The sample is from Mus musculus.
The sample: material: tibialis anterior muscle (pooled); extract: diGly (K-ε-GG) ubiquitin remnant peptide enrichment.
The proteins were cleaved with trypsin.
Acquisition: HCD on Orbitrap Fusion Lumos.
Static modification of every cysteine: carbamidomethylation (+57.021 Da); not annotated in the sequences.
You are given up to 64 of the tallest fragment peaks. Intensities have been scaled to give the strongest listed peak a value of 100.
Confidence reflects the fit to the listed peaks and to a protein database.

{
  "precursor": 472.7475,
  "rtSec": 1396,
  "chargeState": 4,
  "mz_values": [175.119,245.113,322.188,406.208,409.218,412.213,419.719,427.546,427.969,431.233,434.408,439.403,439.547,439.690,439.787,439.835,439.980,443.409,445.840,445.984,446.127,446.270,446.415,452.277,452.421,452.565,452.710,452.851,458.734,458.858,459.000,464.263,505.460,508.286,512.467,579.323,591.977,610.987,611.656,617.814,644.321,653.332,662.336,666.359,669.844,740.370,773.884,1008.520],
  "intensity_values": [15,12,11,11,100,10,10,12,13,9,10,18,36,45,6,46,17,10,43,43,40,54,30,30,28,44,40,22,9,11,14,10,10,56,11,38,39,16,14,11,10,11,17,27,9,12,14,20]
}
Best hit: K[GG]VAHSDKPGSTSAVSFR (75%); alternatively KVAHSDK[GG]PGSTSAVSFR (25%)
These differ only in where the modification sits.
Species: Mus musculus
Neutral mass: 1886.961 Da
Ion assignments, assuming the first: 175.119: y1, 322.188: y2, 409.218: y3, 412.213: y16^4, 508.286: y4, 579.323: y5, 617.814: y12-NH3^2, 666.359: y6, 669.844: y13^2, 740.370: b14^2, 773.884: y15^2, 1008.520: y10